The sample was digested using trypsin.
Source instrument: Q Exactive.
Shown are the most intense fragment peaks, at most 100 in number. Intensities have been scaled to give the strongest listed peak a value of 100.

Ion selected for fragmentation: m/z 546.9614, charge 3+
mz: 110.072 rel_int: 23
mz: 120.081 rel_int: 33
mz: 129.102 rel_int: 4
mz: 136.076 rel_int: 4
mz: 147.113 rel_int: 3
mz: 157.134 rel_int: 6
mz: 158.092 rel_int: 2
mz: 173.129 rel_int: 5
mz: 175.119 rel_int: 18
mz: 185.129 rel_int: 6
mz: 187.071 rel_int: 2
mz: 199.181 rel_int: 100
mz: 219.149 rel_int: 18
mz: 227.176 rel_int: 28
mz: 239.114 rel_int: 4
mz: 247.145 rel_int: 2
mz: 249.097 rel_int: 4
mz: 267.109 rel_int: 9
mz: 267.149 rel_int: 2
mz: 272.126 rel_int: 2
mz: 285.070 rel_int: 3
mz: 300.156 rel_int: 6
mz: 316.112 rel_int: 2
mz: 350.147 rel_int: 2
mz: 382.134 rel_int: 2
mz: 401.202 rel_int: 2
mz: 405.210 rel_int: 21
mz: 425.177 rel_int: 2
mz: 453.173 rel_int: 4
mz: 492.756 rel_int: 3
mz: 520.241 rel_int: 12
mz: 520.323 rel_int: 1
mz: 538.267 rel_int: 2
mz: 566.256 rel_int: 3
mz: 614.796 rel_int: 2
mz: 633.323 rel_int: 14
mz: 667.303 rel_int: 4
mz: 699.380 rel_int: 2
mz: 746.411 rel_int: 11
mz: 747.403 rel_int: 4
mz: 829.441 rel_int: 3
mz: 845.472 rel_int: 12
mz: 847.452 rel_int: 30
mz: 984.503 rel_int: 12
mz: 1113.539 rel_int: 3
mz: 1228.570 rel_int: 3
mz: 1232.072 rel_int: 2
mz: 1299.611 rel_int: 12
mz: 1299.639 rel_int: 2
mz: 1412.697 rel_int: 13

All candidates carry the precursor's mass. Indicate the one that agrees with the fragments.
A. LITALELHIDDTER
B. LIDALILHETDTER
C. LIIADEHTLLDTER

C. Count of matched b and y ions: 5 for A, 6 for B and 14 for C.

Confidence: 0.99
Marked peaks:
- 199.181: a2
- 847.452: y7
- 227.176: b2
- 110.072: Imm-H
- 405.210: y3
- 175.119: y1
- 633.323: y5
- 1412.697: y12
- 1299.611: y11
- 520.241: y4
- 984.503: y8
- 746.411: y6
- 267.109: int. EH
- 157.134: int. IA-CO
- 300.156: int. IAD
- 185.129: int. IA
- 239.114: int. HT
- 453.173: int. ADEH
- 249.097: int. EH-H2O
- 1228.570: y10
- 492.756: y8²⁺
- 829.441: y7-H2O
- 1113.539: y9
- 187.071: int. AD
- 614.796: y10²⁺
- 382.134: int. DEH
- 316.112: int. ADE
- 158.092: y1-NH3